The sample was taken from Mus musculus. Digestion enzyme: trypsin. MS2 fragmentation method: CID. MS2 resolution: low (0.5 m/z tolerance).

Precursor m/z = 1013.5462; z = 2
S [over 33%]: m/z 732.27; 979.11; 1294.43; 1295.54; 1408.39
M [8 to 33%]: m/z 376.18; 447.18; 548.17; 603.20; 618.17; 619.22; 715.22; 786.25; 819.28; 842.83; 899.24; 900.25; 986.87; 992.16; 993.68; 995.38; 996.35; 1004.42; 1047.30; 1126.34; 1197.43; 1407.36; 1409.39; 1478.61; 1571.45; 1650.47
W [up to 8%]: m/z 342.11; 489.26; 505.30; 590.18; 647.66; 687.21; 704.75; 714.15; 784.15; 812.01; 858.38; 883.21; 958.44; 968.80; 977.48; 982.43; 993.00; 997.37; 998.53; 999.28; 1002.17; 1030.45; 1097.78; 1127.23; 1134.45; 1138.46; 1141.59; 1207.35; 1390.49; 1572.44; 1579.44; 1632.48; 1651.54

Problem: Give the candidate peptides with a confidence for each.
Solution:
1. VELLYNPAFC(cam)SLATAK(tmt) | firm, 99%

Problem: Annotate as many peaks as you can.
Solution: 376.18 y1 | 447.18 y2 | 548.17 y3 | 619.22 y4 | 819.28 y6 | 979.11 y7 | 1126.34 y8 | 1197.43 y9 | 647.66 y10++ | 1408.39 y11 | 704.75 y11++ | 1571.45 y12 | 786.25 y12++ | 842.83 y13++ | 899.24 y14++ | 342.11 b3 | 618.17 b5 | 1047.30 b9 | 1207.35 b10 | 1407.36 b12 | 1478.61 b13 | 1579.44 b14 | 1650.47 b15 | 714.15 b6-H2O | 883.21 b8-NH3 | 1030.45 b9-NH3 | 1632.48 b15-H2O | 590.18 a5 | 715.22 b6-NH3 or y5-NH3 | 732.27 y5 or b6 | 1294.43 y10 or b11 | 1004.42 precursor-H2O++ | 1127.23 y8 13C | 1409.39 y11 13C | 1572.44 y12 13C | 1651.54 b15 13C

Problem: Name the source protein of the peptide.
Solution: Complement C3 (C3, Q2UVX4, Bos taurus), residues 863 to 878.

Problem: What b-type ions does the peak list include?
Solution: b3, b5, b9, b10, b12, b13, b14 and b15.